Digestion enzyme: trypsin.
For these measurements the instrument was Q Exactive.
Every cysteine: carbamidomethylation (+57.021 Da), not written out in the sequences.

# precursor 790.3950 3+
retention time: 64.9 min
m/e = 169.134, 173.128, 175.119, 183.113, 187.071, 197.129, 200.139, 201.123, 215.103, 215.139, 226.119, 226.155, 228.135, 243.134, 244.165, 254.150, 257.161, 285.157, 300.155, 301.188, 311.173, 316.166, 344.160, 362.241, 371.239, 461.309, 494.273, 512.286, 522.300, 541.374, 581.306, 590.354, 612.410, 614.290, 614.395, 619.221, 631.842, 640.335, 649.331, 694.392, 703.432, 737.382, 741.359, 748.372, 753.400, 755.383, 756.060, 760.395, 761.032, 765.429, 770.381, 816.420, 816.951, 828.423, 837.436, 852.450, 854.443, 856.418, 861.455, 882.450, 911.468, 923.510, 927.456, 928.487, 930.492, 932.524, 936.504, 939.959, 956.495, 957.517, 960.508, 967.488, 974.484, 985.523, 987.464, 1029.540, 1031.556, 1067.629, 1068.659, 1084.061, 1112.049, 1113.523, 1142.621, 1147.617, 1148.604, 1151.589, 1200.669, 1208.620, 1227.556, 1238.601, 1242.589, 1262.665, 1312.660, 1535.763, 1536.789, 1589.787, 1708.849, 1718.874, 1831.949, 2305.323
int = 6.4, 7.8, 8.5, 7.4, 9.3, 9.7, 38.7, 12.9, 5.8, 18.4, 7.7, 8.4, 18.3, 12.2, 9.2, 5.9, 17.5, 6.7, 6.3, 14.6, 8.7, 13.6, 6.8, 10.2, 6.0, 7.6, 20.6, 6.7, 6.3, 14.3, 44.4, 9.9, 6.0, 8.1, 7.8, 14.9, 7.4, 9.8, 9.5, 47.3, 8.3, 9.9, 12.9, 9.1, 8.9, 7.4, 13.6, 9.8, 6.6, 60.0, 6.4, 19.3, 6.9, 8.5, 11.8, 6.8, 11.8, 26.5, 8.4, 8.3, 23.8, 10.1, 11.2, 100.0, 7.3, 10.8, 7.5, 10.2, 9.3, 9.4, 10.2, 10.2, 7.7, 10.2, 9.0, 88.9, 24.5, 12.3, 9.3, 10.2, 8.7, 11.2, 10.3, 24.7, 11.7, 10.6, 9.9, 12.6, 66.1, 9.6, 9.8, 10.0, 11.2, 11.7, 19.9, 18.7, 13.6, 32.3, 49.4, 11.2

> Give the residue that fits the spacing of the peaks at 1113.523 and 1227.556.
The spacing comes out at 114.033. That corresponds to asparagine (N), residue mass 114.043.

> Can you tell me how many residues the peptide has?
A total of 22 residues.

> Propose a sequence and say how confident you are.
VDEDGRAIAGENITYALSGYVR (99%)

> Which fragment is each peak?
175.119 (y1), 215.103 (b2), 257.161 (y2-NH3), 494.273 (y4), 581.306 (y5), 614.290 (b12^2), 694.392 (y6), 748.372 (y14-H2O^2), 765.429 (y7), 828.423 (a8), 856.418 (b8), 911.468 (y8-NH3), 927.456 (b9), 928.487 (y8), 1029.540 (y9), 1113.523 (b11), 1142.621 (y10), 1227.556 (b12)